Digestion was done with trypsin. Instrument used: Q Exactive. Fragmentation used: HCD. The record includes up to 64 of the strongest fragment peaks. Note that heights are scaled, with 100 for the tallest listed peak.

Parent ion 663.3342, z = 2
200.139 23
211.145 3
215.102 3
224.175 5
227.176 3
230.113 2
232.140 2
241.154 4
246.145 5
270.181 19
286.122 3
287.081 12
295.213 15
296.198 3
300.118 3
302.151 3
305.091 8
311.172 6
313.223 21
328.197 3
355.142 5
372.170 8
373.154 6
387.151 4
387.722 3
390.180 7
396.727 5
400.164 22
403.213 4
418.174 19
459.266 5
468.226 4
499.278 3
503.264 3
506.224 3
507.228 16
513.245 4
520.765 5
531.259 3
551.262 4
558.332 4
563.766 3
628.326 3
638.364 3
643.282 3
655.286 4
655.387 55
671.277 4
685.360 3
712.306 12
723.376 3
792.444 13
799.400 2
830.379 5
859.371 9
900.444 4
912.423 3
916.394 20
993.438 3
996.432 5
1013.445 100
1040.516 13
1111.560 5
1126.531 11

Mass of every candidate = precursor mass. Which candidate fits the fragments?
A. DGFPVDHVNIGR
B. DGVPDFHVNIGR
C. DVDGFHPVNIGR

DVDGFHPVNIGR, candidate C. Ion types: b and y; matched: 3 for A, 3 for B and 11 for C.

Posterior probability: 0.99
What each peak is:
215.102,b2
232.140,y2
328.197,y6++
387.151,b4
396.727,y7++
459.266,y4
558.332,y5
638.364,y6-NH3
643.282,a6
655.387,y6
671.277,b6
792.444,y7
1111.560,y10